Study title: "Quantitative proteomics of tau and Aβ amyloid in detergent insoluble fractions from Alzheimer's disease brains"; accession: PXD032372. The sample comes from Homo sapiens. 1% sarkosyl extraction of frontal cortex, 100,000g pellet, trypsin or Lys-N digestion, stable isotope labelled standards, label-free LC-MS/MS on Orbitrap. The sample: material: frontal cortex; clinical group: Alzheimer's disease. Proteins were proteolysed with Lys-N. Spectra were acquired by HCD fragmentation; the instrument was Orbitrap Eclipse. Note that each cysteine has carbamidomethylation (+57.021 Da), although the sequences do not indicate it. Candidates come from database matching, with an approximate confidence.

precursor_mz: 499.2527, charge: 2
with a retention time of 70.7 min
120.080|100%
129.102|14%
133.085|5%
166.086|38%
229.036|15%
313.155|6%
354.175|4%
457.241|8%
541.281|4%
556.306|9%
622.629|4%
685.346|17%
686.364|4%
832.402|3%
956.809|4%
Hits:
* KNVDVEFF (secure, 98%)
Theoretical neutral mass: 996.4916 Da
Share of listed intensity explained: 76%
Bond coverage: 4 of 7
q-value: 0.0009
From protein: Microtubule-associated protein 1B (MAP1B, P46821)
Taxon: Homo sapiens
Neutral mass: 996.491 Da
Order not fixed by the main ion series: K1-D4
Peaks accounted for:
immonium F 120.080
y1 166.086
y2 313.155
b4 457.241
b5 556.306
b6 685.346